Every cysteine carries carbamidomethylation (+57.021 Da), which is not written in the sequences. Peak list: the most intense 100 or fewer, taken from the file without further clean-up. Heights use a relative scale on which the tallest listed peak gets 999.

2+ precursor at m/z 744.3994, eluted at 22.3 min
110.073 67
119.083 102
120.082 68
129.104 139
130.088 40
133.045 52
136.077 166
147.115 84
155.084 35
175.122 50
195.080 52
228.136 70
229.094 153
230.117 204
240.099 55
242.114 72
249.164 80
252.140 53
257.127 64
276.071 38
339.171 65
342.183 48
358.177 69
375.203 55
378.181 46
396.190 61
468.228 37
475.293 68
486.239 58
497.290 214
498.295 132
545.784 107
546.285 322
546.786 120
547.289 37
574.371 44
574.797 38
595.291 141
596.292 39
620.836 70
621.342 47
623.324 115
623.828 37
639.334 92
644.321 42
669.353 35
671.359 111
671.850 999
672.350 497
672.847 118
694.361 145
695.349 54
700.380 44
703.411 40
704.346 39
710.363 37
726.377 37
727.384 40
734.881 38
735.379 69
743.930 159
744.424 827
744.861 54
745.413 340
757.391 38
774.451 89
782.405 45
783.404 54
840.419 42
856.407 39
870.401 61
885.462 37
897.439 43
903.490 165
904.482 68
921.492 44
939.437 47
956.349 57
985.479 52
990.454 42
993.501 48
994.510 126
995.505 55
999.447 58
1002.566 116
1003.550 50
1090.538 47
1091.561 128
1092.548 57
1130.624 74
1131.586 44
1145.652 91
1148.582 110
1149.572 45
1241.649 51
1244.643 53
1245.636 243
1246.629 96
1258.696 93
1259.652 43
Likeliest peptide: TQQQVEAEVTNIK (high)
Modified residues: none
Elemental formula: C62H106N18O24
Theoretical neutral mass: 1486.7627 Da
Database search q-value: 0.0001
Protein match: COP9 signalosome complex subunit 7b (COPS7B, Q9H9Q2)
Location: 205-217
Organism: Homo sapiens
Neutral mass: 1486.784 Da
Stretches of unproven order: T1-Q2, T10-I12
Identified fragments:
m/z 147.115: y1 +K
m/z 475.293: y4 +TNI
m/z 574.371: y5 +V
m/z 703.411: y6 +E
m/z 774.451: y7 +A
m/z 903.490: y8 +E
m/z 1002.566: y9 +V
m/z 1130.624: y10 +Q
m/z 1258.696: y11 +Q
m/z 230.117: b2 +TQ
m/z 358.177: b3 +Q
m/z 486.239: b4 +Q
m/z 129.104: y1-H2O
m/z 130.088: y1-NH3
m/z 1241.649: y11-NH3
m/z 620.836: y11-H2O++
m/z 468.228: b4-H2O
m/z 621.342: y11-H2O++ 13C
Another precursor seems to contribute: YLTEHPDPNNENIVGYNNK/3 at m/z 744.36, with y3 375.203, y5 595.291, y6 694.361, y8 921.492

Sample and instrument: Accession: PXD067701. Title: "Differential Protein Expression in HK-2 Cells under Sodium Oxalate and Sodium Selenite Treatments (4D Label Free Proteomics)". This sample is of Homo sapiens origin. Urea lysis, FASP trypsin digestion; nanoLC (EASY nLC 1200, 30 cm C18, 150 min gradient) on Q Exactive HF-X, data-dependent acquisition, HCD top 60. The sample: strain: HK-2; material: cells. Proteolysis was carried out with trypsin. Ion dissociation was performed by HCD.